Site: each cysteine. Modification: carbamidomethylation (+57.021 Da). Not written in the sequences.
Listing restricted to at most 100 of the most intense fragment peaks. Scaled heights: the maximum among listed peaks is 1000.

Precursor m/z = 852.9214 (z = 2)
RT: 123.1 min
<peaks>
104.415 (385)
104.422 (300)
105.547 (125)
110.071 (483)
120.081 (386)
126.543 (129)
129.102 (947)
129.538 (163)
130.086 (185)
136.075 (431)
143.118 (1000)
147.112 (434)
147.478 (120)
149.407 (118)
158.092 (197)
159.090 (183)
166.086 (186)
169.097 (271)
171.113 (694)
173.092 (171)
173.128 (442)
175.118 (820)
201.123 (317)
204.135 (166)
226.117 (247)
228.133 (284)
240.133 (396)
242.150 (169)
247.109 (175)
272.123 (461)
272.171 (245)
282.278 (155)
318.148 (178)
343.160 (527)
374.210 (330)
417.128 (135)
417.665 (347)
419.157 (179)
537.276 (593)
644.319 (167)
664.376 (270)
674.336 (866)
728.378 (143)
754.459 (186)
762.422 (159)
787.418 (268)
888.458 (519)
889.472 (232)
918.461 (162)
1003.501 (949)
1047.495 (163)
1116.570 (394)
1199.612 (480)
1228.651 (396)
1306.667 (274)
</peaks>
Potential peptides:
  AVGDVM(ox)IDTIHYQAR [99%]
Monoisotopic mass: 1703.8301 Da
Precursor error: -1.1 ppm
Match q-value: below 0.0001
Residues the ladder does not order: A1-V2, V5-M6, Q13-A14
Marked peaks:
143.12,a2
1003.50,y8
674.34,y5
175.12,y1
171.11,b2
537.28,y4
343.16,b4
888.46,y7
110.07,H immonium
1199.61,y10-CH4SO
272.12,VGD internal
136.08,Y immonium
1116.57,y9
374.21,y3
228.13,b3
787.42,y6
158.09,y1-NH3
419.16,GDVM(ox) internal
247.11,VM(ox) internal

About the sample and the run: Sample species: Bordetella bronchiseptica. Sample details: material: cells; medium: Stainer-Scholte medium. The proteins had been digested by trypsin. Measurements were performed with Q Exactive as the instrument.